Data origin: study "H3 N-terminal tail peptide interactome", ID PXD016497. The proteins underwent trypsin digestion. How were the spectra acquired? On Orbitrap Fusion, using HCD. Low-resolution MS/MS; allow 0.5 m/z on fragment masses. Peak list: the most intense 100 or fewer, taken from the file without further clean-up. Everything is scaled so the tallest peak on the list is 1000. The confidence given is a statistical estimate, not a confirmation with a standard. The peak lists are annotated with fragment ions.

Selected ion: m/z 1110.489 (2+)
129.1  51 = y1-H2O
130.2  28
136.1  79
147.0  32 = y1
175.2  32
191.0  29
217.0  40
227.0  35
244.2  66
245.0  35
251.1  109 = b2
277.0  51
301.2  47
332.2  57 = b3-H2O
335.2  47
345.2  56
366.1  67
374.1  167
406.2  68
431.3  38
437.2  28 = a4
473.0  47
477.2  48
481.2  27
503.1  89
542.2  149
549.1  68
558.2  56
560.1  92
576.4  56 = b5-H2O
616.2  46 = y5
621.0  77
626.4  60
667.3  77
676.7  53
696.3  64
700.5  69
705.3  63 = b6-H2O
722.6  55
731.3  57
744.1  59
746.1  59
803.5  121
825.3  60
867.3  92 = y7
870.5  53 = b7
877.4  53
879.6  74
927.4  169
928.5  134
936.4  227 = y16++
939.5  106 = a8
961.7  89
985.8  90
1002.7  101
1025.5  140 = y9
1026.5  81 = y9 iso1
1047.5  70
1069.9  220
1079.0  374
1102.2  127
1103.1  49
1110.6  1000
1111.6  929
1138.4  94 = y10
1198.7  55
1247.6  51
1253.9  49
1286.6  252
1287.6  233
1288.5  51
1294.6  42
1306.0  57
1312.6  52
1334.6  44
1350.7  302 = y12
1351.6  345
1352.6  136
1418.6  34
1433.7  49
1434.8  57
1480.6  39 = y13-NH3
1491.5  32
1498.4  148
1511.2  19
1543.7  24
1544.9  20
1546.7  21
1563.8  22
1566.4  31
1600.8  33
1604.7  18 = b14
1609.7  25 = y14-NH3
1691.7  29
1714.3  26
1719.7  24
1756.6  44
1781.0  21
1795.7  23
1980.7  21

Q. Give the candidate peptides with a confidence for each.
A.
1. YSVDEEFPDLSAHNNHM[+15.9949]AK: very strong, 99%

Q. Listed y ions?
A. y1, y5, y7, y9, y10, y12 and y16.

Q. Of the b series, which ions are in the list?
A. b2, b7 and b14.